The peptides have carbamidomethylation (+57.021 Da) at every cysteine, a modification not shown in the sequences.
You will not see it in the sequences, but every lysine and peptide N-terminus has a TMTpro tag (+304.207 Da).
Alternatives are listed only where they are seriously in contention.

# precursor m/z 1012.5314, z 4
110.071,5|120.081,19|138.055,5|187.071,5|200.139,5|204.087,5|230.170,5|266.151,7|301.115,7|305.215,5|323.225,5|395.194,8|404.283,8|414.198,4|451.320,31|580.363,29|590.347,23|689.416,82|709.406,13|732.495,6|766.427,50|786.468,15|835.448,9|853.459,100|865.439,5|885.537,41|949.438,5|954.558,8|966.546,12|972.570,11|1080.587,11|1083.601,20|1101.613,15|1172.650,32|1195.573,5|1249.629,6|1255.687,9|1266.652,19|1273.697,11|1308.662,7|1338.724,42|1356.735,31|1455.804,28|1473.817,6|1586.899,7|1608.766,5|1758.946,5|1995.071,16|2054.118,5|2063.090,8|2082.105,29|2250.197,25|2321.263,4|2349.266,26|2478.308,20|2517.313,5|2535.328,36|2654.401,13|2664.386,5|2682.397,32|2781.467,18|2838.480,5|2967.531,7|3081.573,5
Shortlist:
  VADVPVSEATTVLGDVHSPAVEGFVGENISGEEK [0.99]
Modified residues: only the fixed ones; Matched intensity: 88%; Cleavages seen: 28 of 33; Protein: Microtubule-associated protein 2 (Map2, P15146); Species: Rattus norvegicus; Observed mass: 4046.096 Da
Fragment assignments:
H immonium	110.071
F immonium	120.081
AD internal	187.071
GEN internal	301.115
cleaved tag	305.215
b_1	404.283
GENI internal	414.198
y_1	451.320
y_2	580.363
b_3	590.347
b_4	689.416
y_3	709.406
y_4	766.427
b_5	786.468
y_5-H2O	835.448
y_5	853.459
b_6	885.537
b_7-H2O	954.558
y_6	966.546
b_7	972.570
y_7	1080.587
b_8-H2O	1083.601
b_8	1101.613
b_9	1172.650
y_9-NH3	1249.629
b_10-H2O	1255.687
y_9	1266.652
b_10	1273.697
b_11-H2O	1356.735
b_12-H2O	1455.804
b_12	1473.817
b_13	1586.899
b_15	1758.946
b_17	1995.071
a_18	2054.118
b_18	2082.105
b_20	2250.197
a_21	2321.263
b_21	2349.266
b_22	2478.308
b_23-H2O	2517.313
b_23	2535.328
a_24	2654.401
b_24-H2O	2664.386
b_24	2682.397
b_25	2781.467
b_26	2838.480
b_27	2967.531
b_28	3081.573

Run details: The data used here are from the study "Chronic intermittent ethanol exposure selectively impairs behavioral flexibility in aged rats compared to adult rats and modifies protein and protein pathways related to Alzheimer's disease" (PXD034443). Derived from Rattus norvegicus. Experimental condition: material: hippocampus; time: young adult (8 weeks old at start); tmt mix: ethanol gavage and water gavage rats; fraction: 16. Digest: trypsin. Data were collected on Q Exactive HF.